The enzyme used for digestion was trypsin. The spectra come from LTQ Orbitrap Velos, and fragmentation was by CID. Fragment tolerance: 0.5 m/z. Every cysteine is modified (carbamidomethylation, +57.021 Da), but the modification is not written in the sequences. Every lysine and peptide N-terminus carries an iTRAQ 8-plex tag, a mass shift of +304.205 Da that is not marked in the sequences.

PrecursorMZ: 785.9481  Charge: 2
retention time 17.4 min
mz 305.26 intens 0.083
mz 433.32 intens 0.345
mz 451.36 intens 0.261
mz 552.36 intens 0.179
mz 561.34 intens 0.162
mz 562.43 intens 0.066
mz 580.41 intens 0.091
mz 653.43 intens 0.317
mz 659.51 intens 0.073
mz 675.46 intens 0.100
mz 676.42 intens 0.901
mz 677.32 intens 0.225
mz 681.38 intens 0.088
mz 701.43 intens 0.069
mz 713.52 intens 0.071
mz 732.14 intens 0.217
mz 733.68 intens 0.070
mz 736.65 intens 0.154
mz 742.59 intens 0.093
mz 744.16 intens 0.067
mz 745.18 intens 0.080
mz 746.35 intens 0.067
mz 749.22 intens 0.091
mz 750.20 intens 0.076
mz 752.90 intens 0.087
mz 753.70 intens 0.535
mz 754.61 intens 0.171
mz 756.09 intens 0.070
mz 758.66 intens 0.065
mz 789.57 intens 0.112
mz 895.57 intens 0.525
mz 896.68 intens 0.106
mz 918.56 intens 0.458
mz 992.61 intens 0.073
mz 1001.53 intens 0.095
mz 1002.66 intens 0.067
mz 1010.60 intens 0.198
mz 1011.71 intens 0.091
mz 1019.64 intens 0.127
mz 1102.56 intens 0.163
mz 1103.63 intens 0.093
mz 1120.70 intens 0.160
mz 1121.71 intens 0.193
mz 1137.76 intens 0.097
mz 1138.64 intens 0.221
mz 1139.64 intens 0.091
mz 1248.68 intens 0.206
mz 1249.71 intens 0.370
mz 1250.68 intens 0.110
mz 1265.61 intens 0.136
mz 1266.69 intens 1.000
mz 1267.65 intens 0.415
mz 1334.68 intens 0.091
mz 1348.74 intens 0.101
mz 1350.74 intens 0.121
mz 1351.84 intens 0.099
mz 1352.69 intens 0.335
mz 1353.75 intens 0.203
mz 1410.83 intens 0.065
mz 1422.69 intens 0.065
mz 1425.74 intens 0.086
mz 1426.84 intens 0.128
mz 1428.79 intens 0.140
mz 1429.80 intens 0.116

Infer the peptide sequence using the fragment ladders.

The precursor m/z of 785.9481 at charge 2+ translates to a neutral mass of 1569.882 Da.

From a start of water plus a proton (19.018), the y ions read from the C-terminal end:
y1 451.36: +432.34 = K(+304.21)
y2 552.36: +101.00 = T
y3 653.43: +101.07 = T
y5 895.57: +242.14 = a gap that could be E + L/I, or N + Q
y6 1010.60: +115.03 = D
y7 1138.64: +128.04 = Q
Last y ion to MH+: 432.25 = Q with the terminal +304.21

From a start of one proton (1.007), the b ions read from the N-terminal end:
b1 433.32: +432.31 = Q with the terminal +304.21
b2 561.34: +128.02 = Q
b3 676.42: +115.08 = D
b4 789.57: +113.15 = L/I
b5 918.56: +128.99 = E
b6 1019.64: +101.08 = T
b7 1120.70: +101.06 = T
Step from the final b ion to the whole peptide (MH+ - H2O): 432.18 = K(+304.21)

Match: QQDLETTK, calculated mass 1569.882 Da. The steps do not tell L from I, so the letters chosen there are not shown by the ladders.

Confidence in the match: 0.99
Peaks accounted for: 433.32 (b1), 451.36 (y1), 552.36 (y2), 561.34 (b2), 562.43 (b2 13C), 653.43 (y3), 659.51 (b3-NH3), 676.42 (b3), 677.32 (b3 13C), 789.57 (b4), 895.57 (y5), 896.68 (y5 13C), 918.56 (b5), 992.61 (y6-H2O), 1001.53 (b6-H2O), 1010.60 (y6), 1011.71 (y6 13C), 1019.64 (b6), 1102.56 (b7-H2O), 1120.70 (b7), 1138.64 (y7), 1139.64 (y7 13C)